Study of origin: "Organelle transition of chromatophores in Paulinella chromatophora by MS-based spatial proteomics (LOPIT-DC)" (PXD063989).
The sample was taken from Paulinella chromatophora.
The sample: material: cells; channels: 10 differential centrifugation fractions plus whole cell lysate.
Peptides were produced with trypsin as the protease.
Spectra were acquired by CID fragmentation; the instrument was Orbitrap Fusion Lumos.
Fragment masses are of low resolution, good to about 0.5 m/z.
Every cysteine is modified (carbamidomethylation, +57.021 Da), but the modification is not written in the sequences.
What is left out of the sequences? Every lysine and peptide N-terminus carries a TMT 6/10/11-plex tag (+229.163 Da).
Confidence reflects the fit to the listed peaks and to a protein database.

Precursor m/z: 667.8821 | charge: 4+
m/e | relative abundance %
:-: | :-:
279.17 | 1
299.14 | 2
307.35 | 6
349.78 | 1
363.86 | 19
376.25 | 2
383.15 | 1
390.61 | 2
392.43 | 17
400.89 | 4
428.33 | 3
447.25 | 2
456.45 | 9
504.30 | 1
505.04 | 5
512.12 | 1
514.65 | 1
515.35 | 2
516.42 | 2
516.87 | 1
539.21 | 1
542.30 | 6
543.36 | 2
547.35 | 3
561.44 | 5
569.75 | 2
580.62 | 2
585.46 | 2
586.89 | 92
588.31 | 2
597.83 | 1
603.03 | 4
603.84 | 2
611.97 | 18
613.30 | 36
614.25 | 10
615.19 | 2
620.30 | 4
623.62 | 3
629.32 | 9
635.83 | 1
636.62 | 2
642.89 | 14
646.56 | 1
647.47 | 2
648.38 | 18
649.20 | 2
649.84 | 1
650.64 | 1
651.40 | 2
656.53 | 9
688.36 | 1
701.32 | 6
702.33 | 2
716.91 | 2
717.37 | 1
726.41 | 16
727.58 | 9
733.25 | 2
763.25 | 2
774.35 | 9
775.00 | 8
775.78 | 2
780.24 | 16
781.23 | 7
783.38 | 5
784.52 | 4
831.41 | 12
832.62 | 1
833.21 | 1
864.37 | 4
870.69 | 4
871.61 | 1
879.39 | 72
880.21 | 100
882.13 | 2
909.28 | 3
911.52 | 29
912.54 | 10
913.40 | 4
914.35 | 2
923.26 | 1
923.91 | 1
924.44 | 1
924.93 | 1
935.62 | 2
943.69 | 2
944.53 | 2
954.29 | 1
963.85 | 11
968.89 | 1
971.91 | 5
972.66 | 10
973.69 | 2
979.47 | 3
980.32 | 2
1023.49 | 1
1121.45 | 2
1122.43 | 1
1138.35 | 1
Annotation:
m/z 620.30: y5
m/z 774.35: y12++
m/z 831.41: y13++ +I
m/z 879.39: y14++ +P
m/z 586.89: y14+++
m/z 629.32: y15+++ +Q
m/z 971.91: y16++ +G
m/z 648.38: y16+++
m/z 428.33: b2 +VV
m/z 542.30: b3 +N
m/z 613.30: b4 +A
m/z 726.41: b5 +L
m/z 363.86: b5++
m/z 783.38: b6 +G
m/z 392.43: b6++
m/z 911.52: b7 +Q
m/z 456.45: b7++
m/z 543.36: b3 iso1
m/z 614.25: b4 iso1
m/z 727.58: b5 iso1
m/z 912.54: b7 iso1
ID: VVNALGQPIDGKGDIITDQTR
Posterior probability: 99%
Also possible: none in contention
Mods: only the fixed ones
Chemical formula: C110[13C]8H200N30[15N]2O37
Share of listed intensity explained: 54%
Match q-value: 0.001
Observed mass: 2667.499 Da
Stretches of unproven order: V1-V2, D10-I16, T17-R21